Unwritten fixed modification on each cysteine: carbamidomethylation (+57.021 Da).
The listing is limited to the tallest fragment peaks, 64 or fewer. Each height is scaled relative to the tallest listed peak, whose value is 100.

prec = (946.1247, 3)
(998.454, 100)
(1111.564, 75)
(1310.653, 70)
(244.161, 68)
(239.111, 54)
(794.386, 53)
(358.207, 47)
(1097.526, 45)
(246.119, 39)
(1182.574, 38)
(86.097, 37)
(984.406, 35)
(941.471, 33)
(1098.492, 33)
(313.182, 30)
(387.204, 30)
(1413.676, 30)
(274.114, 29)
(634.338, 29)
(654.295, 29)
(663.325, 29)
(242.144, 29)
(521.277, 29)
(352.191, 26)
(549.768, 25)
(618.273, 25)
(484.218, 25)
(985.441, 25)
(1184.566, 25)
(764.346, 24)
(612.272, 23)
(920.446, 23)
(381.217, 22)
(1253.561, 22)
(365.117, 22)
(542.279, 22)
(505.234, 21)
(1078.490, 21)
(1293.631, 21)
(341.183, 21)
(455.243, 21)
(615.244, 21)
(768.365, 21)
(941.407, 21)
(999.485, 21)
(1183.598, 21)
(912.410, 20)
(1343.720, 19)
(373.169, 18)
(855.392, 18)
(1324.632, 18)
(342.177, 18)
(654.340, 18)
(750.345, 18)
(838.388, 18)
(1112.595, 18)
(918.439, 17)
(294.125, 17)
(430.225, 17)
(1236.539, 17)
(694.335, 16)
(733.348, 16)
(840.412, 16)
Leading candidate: THISSQNSELSSAALQALGFCLYNPK (99%)
Molecular formula: C123H194N34O41S | Precursor mass error: -11.9 ppm | Matched intensity: 44% | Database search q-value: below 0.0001 | Order taken from the database: T1-H2, S4-N7, E9-L10, S12-A14, L18-G19, C21-L22, P25-K26
Fragment ions:
(998.454, 100) (n/a)
(1111.564, 75) (y9)
(1310.653, 70) (y11)
(244.161, 68) (y2)
(239.111, 54) (b2)
(794.386, 53) (y6)
(358.207, 47) (y3)
(1097.526, 45) (b10)
(246.119, 39) (n/a)
(1182.574, 38) (y10)
(86.097, 37) (Imm-L/I)
(984.406, 35) (n/a)
(941.471, 33) (y7)
(1098.492, 33) (n/a)
(313.182, 30) (n/a)
(387.204, 30) (n/a)
(1413.676, 30) (b14)
(274.114, 29) (n/a)
(634.338, 29) (n/a)
(654.295, 29) (n/a)
(663.325, 29) (n/a)
(242.144, 29) (n/a)
(521.277, 29) (y4)
(352.191, 26) (b3)
(549.768, 25) (n/a)
(618.273, 25) (n/a)
(484.218, 25) (b9-NH3^2+)
(985.441, 25) (n/a)
(1184.566, 25) (b11)
(764.346, 24) (n/a)
(612.272, 23) (n/a)
(920.446, 23) (n/a)
(381.217, 22) (n/a)
(1253.561, 22) (b12-H2O)
(365.117, 22) (n/a)
(542.279, 22) (n/a)
(505.234, 21) (n/a)
(1078.490, 21) (n/a)
(1293.631, 21) (y11-NH3)
(341.183, 21) (y3-NH3)
(455.243, 21) (n/a)
(615.244, 21) (n/a)
(768.365, 21) (b7)
(941.407, 21) (n/a)
(999.485, 21) (n/a)
(1183.598, 21) (n/a)
(912.410, 20) (n/a)
(1343.720, 19) (n/a)
(373.169, 18) (n/a)
(855.392, 18) (b8)
(1324.632, 18) (b13-H2O)
(342.177, 18) (n/a)
(654.340, 18) (n/a)
(750.345, 18) (b7-H2O)
(838.388, 18) (n/a)
(1112.595, 18) (n/a)
(918.439, 17) (n/a)
(294.125, 17) (n/a)
(430.225, 17) (n/a)
(1236.539, 17) (n/a)
(694.335, 16) (n/a)
(733.348, 16) (n/a)
(840.412, 16) (n/a)

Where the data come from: Taxonomy: Homo sapiens. Protein cleavage by trypsin. Data acquired on TripleTOF 5600.